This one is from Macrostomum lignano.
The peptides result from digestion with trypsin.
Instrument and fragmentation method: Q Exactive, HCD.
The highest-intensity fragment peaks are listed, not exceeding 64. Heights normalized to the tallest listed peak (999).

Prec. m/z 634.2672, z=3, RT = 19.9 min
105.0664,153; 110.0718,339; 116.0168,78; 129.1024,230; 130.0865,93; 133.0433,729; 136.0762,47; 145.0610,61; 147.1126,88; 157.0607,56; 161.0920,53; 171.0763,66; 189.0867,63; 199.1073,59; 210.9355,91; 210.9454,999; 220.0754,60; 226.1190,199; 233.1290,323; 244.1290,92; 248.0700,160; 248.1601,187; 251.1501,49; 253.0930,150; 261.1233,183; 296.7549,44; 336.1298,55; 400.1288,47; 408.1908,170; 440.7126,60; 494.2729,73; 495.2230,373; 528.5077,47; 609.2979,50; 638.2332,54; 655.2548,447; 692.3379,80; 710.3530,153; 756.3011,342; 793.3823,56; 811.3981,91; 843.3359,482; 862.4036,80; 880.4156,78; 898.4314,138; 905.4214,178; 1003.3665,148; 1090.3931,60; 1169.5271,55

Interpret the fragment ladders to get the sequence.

Since the precursor at m/z 634.2672 has charge 3+, its neutral mass is 1899.780 Da.

y ladder, read from the C-terminal end, beginning with water plus a proton (19.018):
y1 147.1126: +128.0948 = K
y2 248.1601: +101.0475 = T
y3 408.1908: +160.0307 = C(+57.02)
y4 495.2230: +87.0322 = S
y5 655.2548: +160.0318 = C(+57.02)
y6 756.3011: +101.0463 = T
y7 843.3359: +87.0348 = S
y8 1003.3665: +160.0306 = C(+57.02)
y9 1090.3931: +87.0266 = S
Remainder from the last y ion to MH+: 810.39 = a gap that this step does not resolve

Series: b; read from: N-terminus; start: a proton (1.007):
b2 145.0610: +144.0537 = a mass that would fit G + S
b3 244.1290: +99.0680 = V
b5 494.2729: +250.1439 = a mass that would fit H + L/I
b6 609.2979: +115.0250 = maybe D
b7 710.3530: +101.0551 = T
b8 811.3981: +101.0451 = T
b9 898.4314: +87.0333 = S

That gives {144.0537}V{250.1439}{115.0250}TTSC[Carbamidomethyl]STC[Carbamidomethyl]SC[Carbamidomethyl]TK; these steps do not settle the rest.

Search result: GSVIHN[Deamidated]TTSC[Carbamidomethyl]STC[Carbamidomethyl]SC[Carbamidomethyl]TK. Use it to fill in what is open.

Gap 144.0537 -> GS (144.053)
Gap 250.1439 -> IH (250.143)
Gap 115.0250 -> N[Deamidated] (115.027)
Total: 1899.776 Da calculated, 1899.780 Da from the precursor.

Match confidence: very high
Peaks accounted for:
y_1+ 147.1126
y_2+ 248.1601
y_3+ 408.1908
y_4+ 495.2230
y_5+ 655.2548
y_6+ 756.3011
y_7+ 843.3359
y_8+ 1003.3665
y_9+ 1090.3931
b_2+ 145.0610
b_3+ 244.1290
b_5+ 494.2729
b_6+ 609.2979
b_7+ 710.3530
b_8+ 811.3981
b_9+ 898.4314
y_1-H2O+ 129.1024
y_1-NH3+ 130.0865
y_5-NH3+ 638.2332
b_3-H2O+ 226.1190
b_7-H2O+ 692.3379
b_8-H2O+ 793.3823
b_9-H2O+ 880.4156
b_9-H2O++ 440.7126
int(TS-CO) 161.0920
int(TS-H2O) 171.0763
int(TS) 189.0867
int(SC[Carbamidomethyl]-CO) 220.0754
int(SC[Carbamidomethyl]) 248.0700
int(IH) 251.1501
int(HN[Deamidated]) 253.0930
imm. H 110.0718
imm. C(cam) 133.0433